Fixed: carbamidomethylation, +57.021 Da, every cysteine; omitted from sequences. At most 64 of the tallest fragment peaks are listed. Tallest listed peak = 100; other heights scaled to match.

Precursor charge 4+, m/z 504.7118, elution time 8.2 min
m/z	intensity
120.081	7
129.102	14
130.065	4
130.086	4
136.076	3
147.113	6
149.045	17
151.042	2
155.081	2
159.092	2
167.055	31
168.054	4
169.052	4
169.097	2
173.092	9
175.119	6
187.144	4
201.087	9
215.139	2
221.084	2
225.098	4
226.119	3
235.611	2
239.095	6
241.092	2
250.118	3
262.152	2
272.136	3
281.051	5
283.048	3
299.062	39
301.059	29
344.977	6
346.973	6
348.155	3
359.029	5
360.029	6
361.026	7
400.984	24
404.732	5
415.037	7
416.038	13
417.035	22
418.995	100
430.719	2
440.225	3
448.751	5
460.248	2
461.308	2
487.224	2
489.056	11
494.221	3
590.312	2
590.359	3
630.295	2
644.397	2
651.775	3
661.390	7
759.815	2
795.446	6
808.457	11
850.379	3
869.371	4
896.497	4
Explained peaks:
175.12,y1
225.10,b2
850.38,y8
136.08,imm Y
651.78,y12++
494.22,y9++
272.14,y5++
630.30,y6
159.09,imm W
759.82,y14++
262.15,y2
Hits:
1) HSSWSEGEEHGYSSGHSR 90%
Modifications: none; Elemental formula: C83H114N28O32; Matched intensity: 7%; Bond coverage: 9 of 17; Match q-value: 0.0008; Protein's organism: Homo sapiens; Precursor neutral mass: 2014.818 Da; Order taken from the database: H1-S2, S3-W4, S5-E6, G7-E9, G11-Y12, S14-H16

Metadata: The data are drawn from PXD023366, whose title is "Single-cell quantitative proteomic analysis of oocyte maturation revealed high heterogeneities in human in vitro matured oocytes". Taxonomy: Homo sapiens. Recorded for this sample: material: oocyte (single cell); time: metaphase II; treatment: in vitro maturation. enzyme=trypsin. Instrument and fragmentation method: Q Exactive HF, HCD.